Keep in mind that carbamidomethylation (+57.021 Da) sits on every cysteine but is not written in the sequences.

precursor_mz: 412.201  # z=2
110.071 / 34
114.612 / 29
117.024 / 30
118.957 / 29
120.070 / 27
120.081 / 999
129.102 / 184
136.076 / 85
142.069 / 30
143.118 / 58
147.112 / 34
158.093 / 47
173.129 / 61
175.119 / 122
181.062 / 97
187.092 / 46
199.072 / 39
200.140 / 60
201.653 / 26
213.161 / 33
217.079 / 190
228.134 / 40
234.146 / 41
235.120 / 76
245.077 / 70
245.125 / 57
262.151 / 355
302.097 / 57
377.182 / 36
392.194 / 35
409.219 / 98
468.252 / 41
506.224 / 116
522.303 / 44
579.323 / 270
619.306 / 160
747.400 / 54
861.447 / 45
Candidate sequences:
1. DEGLFSR | high
PTMs: none; Elemental formula: C35H54N10O13; Theoretical neutral mass: 822.3872 Da; Backbone bonds with an ion: 5 of 6; Protein's organism: Homo sapiens
Identified fragments: 120.081 immonium F; 158.093 y1-NH3; 175.119 y1; 217.079 a2; 245.077 b2; 245.125 y2-NH3; 262.151 y2; 302.097 b3; 392.194 y3-NH3; 409.219 y3; 522.303 y4; 579.323 y5

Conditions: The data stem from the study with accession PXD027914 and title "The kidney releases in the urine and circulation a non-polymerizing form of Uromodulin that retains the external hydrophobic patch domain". Sample origin: Homo sapiens. Conditions of this sample: material: urine; method: Orbitrap Exploris 480, FAIMS 3 compensation voltages, 180 min gradient. The digest was prepared with trypsin. Fragmentation technique: HCD.